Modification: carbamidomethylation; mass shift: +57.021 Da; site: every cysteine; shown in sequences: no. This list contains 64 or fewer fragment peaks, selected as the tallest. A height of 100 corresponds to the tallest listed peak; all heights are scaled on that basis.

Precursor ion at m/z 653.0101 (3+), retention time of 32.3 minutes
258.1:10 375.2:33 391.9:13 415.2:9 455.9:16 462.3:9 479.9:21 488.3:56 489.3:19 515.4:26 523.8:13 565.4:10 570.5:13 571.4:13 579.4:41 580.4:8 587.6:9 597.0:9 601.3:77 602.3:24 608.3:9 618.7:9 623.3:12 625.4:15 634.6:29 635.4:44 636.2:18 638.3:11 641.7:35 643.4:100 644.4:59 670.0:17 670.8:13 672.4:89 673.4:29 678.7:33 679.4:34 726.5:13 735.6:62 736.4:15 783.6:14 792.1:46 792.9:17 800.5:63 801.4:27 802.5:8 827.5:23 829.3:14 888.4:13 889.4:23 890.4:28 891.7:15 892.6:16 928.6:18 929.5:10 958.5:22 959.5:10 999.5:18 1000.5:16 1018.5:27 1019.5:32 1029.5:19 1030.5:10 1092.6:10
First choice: KKEEQWEAQQALLAER (high)
Chemical formula: C85H137N25O28
Monoisotopic mass: 1956.0065 Da
Precursor error: +1.0 ppm
Intensity explained: 60%
Peak annotations: b4^2 at 258.1, y3 at 375.2, b6^2 at 415.2, b7^2 at 479.9, y4 at 488.3, y4+i at 489.3, b8^2 or b4 at 515.4, b9^2 at 579.4, y5 at 601.3, y5+i at 602.3, b10^2 at 643.4, b11-H2O^2 at 670.0, y6 at 672.4, y6+i at 673.4, b11^2 at 678.7, b12-H2O^2 at 726.5, b12^2 at 735.6, b13^2 at 792.1, y7 at 800.5, y7+i at 801.4, b14^2 at 827.5, b6 at 829.3, y8 at 928.6, y8+i at 929.5, b7 at 958.5, b7+i at 959.5, y9 at 999.5, b8 at 1029.5, b8+i at 1030.5

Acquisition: This sample is of Chlamydomonas reinhardtii origin. Sample details: run type: fraction series; material: whole cells; fraction: 50. Peptides were produced with trypsin as the protease. Fragmentation = CID. Fragment tolerance: 0.5 m/z.